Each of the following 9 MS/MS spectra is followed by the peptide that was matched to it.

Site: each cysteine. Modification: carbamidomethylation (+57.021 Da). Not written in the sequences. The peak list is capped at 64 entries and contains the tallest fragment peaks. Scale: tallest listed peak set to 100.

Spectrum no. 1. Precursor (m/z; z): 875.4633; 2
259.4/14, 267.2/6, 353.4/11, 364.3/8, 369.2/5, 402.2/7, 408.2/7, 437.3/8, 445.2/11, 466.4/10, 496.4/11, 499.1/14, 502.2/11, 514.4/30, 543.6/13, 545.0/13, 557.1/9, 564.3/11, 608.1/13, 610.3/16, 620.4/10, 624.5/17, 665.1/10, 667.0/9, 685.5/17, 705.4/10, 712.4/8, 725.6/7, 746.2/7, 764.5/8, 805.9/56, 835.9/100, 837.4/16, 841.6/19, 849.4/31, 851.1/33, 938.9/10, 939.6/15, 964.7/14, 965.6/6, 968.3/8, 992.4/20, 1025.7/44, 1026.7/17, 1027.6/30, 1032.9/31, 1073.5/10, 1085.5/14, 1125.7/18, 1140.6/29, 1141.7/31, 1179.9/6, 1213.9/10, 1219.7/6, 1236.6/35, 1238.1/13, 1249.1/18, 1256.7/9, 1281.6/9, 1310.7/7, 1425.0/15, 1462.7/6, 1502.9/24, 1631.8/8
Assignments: 1025.7 = y9+, 1236.6 = b12+, 514.4 = y4+, 1140.6 = y10+, 1502.9 = y14-H2O+, 992.4 = b10+, 1026.7 = y9+ isotope, 610.3 = b6+, 712.4 = y13++, 1310.7 = y12+, 1462.7 = b14+, 1219.7 = b12-NH3+
Call: NDPLGLDPGIMIPEIR (0.90)
Mods: none | Share of listed intensity explained: 23% | Bonds covered: 7 of 15

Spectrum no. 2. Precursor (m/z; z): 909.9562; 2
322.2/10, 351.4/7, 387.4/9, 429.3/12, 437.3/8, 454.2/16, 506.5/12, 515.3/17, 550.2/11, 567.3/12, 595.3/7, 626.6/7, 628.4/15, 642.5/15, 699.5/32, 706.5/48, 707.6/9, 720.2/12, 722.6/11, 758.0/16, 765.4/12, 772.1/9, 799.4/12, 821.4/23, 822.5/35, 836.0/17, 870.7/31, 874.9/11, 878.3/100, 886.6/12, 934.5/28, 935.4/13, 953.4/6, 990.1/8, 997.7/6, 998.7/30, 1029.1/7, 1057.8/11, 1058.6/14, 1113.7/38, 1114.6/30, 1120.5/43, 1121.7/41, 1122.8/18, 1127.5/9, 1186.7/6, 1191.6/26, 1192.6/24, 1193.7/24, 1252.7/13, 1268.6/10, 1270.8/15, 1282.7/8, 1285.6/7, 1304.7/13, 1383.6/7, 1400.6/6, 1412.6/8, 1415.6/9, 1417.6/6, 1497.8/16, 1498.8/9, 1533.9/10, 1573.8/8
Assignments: 706.5 = y6+, 1120.5 = y9+, 1113.7 = b10+, 699.5 = b7+, 1114.6 = b10+ isotope, 998.7 = b9+, 934.5 = y8+, 1191.6 = y10+, 1192.6 = y10+ isotope, 821.4 = y7+, 515.3 = b5+, 1497.8 = b14+, 628.4 = b6+, 1304.7 = y11+, 935.4 = y8+ isotope, 1252.7 = b12-NH3+, 550.2 = y4+, 322.2 = y2+, 1498.8 = b14+ isotope, 707.6 = y6+ isotope, 437.3 = y3+, 626.6 = b12-H2O++
Call: AKDAELAWIDGVLDM[Oxidation]R (0.99)
Mods: oxidation on M15 | Share of listed intensity explained: 43% | Bonds covered: 9 of 15

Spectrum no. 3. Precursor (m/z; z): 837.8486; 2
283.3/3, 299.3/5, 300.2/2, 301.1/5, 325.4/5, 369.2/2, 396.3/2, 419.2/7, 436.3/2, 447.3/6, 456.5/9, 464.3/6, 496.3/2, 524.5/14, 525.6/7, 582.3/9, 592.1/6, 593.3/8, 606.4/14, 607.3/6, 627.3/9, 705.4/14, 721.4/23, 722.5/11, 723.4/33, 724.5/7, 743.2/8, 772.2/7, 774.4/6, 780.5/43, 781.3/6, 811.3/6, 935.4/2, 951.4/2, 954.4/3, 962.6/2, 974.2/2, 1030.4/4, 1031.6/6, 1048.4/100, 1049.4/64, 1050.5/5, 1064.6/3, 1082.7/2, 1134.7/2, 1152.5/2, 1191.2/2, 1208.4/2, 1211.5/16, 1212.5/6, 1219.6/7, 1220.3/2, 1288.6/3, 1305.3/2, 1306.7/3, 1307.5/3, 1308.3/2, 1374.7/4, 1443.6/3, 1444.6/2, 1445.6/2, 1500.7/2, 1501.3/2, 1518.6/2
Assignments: 1048.4 = y9+, 1049.4 = y9+ isotope, 780.5 = y13++, 721.4 = y6+, 1211.5 = y10+, 606.4 = y10++, 722.5 = y6+ isotope, 456.5 = y4+, 627.3 = b5+, 593.3 = y5+, 1219.6 = b10+, 1031.6 = y9-NH3+, 464.3 = b4+, 1212.5 = y10+ isotope, 811.3 = a7+, 447.3 = b4-NH3+, 301.1 = b3+, 1374.7 = y11+, 1443.6 = b12+, 1288.6 = b11-H2O+, 954.4 = b8+, 1306.7 = b11+, 1307.5 = b11+ isotope, 1064.6 = b9-H2O+, 283.3 = b3-H2O+, 369.2 = y3+, 1500.7 = b13+, 1444.6 = b12+ isotope
Call: DGQYYPDDQHSHGR (0.99)
Mods: none | Share of listed intensity explained: 67% | Bonds covered: 10 of 13

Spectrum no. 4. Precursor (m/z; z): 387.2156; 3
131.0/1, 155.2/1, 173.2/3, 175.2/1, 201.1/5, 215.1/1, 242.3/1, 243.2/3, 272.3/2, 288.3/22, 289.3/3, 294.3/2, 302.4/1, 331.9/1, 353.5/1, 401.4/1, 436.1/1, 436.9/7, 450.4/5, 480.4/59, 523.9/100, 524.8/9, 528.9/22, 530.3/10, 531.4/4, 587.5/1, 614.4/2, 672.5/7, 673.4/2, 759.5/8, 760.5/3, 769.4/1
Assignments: 523.9 = y9++, 480.4 = y8++, 288.3 = y2+, 759.5 = y6+, 436.9 = b8++, 173.2 = a2+, 760.5 = y6+ isotope
Call: LSAELDKDLR (0.99)
Mods: none | Share of listed intensity explained: 69% | Bonds covered: 4 of 9

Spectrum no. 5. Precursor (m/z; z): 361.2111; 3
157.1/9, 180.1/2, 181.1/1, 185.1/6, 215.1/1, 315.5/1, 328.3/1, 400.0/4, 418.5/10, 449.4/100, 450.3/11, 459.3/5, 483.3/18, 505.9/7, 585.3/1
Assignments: 449.4 = y8++, 157.1 = a2+, 185.1 = b2+, 459.3 = b9-H2O++, 400.0 = b8++, 585.3 = y5+
Call: IAQIAMGIHK (0.90)
Mods: none | Share of listed intensity explained: 70% | Bonds covered: 3 of 9

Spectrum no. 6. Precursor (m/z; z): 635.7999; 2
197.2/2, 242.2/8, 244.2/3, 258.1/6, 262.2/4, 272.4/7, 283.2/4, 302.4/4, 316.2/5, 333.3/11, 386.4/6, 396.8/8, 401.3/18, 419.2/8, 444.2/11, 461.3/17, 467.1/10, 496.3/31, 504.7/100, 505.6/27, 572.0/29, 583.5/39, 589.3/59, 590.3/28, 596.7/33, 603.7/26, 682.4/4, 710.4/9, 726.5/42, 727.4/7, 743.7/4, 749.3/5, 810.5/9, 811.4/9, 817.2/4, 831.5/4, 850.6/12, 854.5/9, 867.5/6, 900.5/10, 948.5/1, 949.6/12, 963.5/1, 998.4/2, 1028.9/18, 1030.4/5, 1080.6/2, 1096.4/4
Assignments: 504.7 = y9++, 589.3 = y5+, 726.5 = y6+, 590.3 = y5+ isotope, 461.3 = y4+, 444.2 = y4-NH3+, 333.3 = y3+, 854.5 = y7+, 810.5 = b7+, 727.4 = y6+ isotope, 316.2 = y3-NH3+, 682.4 = b6+, 302.4 = b3-H2O+, 262.2 = y2+, 1096.4 = b10+, 244.2 = y2-H2O+
Call: FDGPQHQQASR (0.99)
Mods: none | Share of listed intensity explained: 46% | Bonds covered: 8 of 10

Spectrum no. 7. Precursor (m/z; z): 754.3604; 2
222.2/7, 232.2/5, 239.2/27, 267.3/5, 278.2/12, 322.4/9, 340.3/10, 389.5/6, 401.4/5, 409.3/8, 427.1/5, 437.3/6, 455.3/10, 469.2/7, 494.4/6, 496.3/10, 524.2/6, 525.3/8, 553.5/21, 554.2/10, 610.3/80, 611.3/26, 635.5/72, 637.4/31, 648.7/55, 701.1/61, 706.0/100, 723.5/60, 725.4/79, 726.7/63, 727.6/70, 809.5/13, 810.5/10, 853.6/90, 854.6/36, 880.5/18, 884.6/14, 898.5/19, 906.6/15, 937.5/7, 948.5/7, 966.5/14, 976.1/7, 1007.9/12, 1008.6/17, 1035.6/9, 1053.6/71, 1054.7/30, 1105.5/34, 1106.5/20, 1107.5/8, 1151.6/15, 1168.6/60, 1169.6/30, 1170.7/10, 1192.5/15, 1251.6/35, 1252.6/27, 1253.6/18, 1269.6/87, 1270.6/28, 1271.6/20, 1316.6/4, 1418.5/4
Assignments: 853.6 = y7+, 1269.6 = y11+, 610.3 = y5+, 725.4 = y6+, 635.5 = y11++, 1053.6 = y9+, 1168.6 = y10+, 854.6 = y7+ isotope, 637.4 = b6-H2O+, 1169.6 = y10+ isotope, 1054.7 = y9+ isotope, 1270.6 = y11+ isotope, 239.2 = b2+, 611.3 = y5+ isotope, 898.5 = b8+, 880.5 = b8-H2O+, 1151.6 = y10-NH3+, 966.5 = y8+, 340.3 = b3+, 455.3 = b4+, 496.3 = y4+, 1035.6 = y9-H2O+, 409.3 = y3+, 948.5 = y8-H2O+, 222.2 = b2-NH3+, 524.2 = b5-H2O+, 437.3 = b4-H2O+, 1316.6 = b12-NH3+
Call: THTDSIKDNSSFR (0.99)
Mods: none | Share of listed intensity explained: 53% | Bonds covered: 9 of 12

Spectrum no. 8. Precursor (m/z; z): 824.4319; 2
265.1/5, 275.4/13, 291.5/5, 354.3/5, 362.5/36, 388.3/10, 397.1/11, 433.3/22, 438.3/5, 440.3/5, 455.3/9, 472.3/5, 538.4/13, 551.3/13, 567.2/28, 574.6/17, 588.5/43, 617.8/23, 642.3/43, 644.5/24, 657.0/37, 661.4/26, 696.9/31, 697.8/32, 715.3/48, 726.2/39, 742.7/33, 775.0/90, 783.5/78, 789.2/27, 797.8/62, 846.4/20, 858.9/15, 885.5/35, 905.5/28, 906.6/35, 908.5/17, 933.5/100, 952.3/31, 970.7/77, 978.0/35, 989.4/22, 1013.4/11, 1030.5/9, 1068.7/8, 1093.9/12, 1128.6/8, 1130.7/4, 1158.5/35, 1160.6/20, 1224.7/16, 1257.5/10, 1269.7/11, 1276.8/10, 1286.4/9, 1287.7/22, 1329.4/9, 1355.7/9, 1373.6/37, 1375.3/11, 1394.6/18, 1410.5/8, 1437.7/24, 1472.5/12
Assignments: 933.5 = b8+, 715.3 = y6+, 1373.6 = b12+, 1158.5 = b10+, 697.8 = y12++, 905.5 = a8+, 1394.6 = y12+, 1269.7 = b11-NH3+, 1013.4 = b9-NH3+, 1355.7 = b12-H2O+, 1030.5 = b9+, 1286.4 = b11+, 472.3 = y4-H2O+, 1130.7 = a10+
Call: RPPPTQQQPQQSQK (0.90)
Mods: none | Share of listed intensity explained: 23% | Bonds covered: 6 of 13

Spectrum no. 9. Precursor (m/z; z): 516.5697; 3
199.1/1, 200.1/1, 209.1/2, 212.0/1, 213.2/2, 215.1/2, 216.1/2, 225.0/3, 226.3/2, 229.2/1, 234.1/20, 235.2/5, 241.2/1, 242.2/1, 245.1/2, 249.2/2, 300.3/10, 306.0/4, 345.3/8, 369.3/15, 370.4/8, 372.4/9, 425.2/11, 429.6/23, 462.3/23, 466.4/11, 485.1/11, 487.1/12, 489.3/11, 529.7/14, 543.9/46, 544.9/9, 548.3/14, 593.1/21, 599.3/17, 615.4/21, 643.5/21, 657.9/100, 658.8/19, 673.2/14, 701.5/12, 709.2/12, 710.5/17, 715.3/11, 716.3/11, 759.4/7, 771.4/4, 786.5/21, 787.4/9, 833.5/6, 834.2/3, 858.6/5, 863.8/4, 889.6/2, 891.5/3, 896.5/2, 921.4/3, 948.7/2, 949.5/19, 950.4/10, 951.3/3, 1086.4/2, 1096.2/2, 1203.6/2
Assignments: 615.4 = b14++ or y6-H2O+, 710.5 = y15++, 701.5 = b16++ or y15-H2O++, 487.1 = b12++ or y10-H2O++, 372.4 = b5+
Call: GAGEGGKDGEGGKEGDK (0.95)
Mods: none | Share of listed intensity explained: 11% | Bonds covered: 2 of 16

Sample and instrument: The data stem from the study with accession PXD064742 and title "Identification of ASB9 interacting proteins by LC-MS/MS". The sample under study is from Mus musculus. Enzyme: trypsin. Tandem mass spectra were obtained on LTQ Orbitrap Velos. Fragment m/z values are accurate only to about 0.5.